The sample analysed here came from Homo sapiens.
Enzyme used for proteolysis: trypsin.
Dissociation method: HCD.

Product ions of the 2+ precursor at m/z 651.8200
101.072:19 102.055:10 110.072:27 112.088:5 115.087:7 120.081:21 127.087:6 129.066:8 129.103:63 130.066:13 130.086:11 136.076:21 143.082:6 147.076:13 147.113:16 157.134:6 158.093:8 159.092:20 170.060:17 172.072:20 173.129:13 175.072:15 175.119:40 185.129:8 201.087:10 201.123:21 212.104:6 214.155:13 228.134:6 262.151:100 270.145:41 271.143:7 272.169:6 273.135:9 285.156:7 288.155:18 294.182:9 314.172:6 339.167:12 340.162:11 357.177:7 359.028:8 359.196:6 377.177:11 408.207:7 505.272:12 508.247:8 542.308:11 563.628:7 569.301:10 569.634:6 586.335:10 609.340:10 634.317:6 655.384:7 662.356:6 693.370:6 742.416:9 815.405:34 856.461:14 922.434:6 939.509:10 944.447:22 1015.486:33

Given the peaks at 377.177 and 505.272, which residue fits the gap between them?
Gap of 128.095 observed, consistent with residue mass 128.095 for lysine (K).

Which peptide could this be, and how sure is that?
- SSLAEYFKDSR - very high

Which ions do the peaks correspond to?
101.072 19 unassigned
102.055 10 imm. E
110.072 27 unassigned
112.088 5 imm. R-NH3
115.087 7 unassigned
120.081 21 imm. F
127.087 6 unassigned
129.066 8 unassigned
129.103 63 unassigned
130.066 13 unassigned
130.086 11 unassigned
136.076 21 imm. Y
143.082 6 unassigned
147.076 13 a2
147.113 16 unassigned
157.134 6 int(LA-CO)
158.093 8 y1-NH3
159.092 20 unassigned
170.060 17 unassigned
172.072 20 unassigned
173.129 13 int(SL-CO)
175.072 15 b2
175.119 40 y1
185.129 8 int(LA)
201.087 10 int(AE)
201.123 21 int(SL)
212.104 6 unassigned
214.155 13 unassigned
228.134 6 unassigned
262.151 100 y2
270.145 41 b3-H2O
271.143 7 unassigned
272.169 6 unassigned
273.135 9 unassigned
285.156 7 unassigned
288.155 18 b3
294.182 9 unassigned
314.172 6 int(LAE)
339.167 12 unassigned
340.162 11 unassigned
357.177 7 unassigned
359.028 8 unassigned
359.196 6 b4
377.177 11 y3
408.207 7 y6++
505.272 12 y4
508.247 8 y8++
542.308 11 unassigned
563.628 7 unassigned
569.301 10 unassigned
569.634 6 unassigned
586.335 10 unassigned
609.340 10 unassigned
634.317 6 unassigned
655.384 7 unassigned
662.356 6 unassigned
693.370 6 unassigned
742.416 9 unassigned
815.405 34 y6
856.461 14 unassigned
922.434 6 unassigned
939.509 10 unassigned
944.447 22 y7
1015.486 33 y8

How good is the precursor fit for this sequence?
Referenced to the computed m/z of 651.8199, the error is +0.2 ppm.

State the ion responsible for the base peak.
That's y2 at m/z 262.151, in other words the last 2 residues (SR), charge 1+.

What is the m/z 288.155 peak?
That peak, m/z 288.155, is b3: the first 3 residues (SSL), charge 1+.

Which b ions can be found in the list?
b2, b3 and b4.